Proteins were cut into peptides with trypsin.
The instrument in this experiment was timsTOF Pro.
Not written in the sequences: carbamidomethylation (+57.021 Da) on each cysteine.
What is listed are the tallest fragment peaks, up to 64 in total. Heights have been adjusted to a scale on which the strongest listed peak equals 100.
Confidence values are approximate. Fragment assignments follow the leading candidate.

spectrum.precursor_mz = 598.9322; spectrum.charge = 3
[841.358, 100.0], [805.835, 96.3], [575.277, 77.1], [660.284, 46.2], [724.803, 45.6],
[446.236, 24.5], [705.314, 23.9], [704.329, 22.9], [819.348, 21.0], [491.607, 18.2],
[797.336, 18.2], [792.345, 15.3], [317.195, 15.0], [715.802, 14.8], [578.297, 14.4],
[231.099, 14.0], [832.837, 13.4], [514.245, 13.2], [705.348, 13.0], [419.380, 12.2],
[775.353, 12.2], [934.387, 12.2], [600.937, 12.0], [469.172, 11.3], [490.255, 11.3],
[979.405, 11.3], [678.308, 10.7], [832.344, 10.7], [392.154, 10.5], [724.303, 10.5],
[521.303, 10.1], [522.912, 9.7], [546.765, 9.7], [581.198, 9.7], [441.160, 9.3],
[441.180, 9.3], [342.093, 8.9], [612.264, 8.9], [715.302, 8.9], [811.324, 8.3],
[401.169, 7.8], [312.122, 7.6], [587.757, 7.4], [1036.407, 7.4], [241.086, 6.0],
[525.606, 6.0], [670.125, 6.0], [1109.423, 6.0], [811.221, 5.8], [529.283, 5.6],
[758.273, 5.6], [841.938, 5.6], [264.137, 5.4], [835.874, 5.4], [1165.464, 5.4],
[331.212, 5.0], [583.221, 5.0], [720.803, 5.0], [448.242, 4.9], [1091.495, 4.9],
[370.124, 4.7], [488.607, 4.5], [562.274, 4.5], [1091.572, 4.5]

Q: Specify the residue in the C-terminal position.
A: Arginine [R].

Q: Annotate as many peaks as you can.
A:
y14^2+: 841.358
y13^2+: 805.835
y5: 575.277
y11^2+: 660.284
y4: 446.236
y6: 704.329
y7: 819.348
y13-17^2+: 797.336
y3: 317.195
y12-17^2+: 715.802
y14-17^2+: 832.837
y8: 934.387
y14-18^2+: 832.344
y12^2+: 724.303
y12-18^2+: 715.302
y7-18^2+: 401.169
b9: 1091.495
int. YQRN: 562.274

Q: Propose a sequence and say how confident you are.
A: IAYQRNDDDEEEAAR 99%

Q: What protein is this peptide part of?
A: Caldesmon 1 (CALD1, A0AC11AMB6), residues 19 to 33 (other genes whose proteins hold it: 1).

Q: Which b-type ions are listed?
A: b9.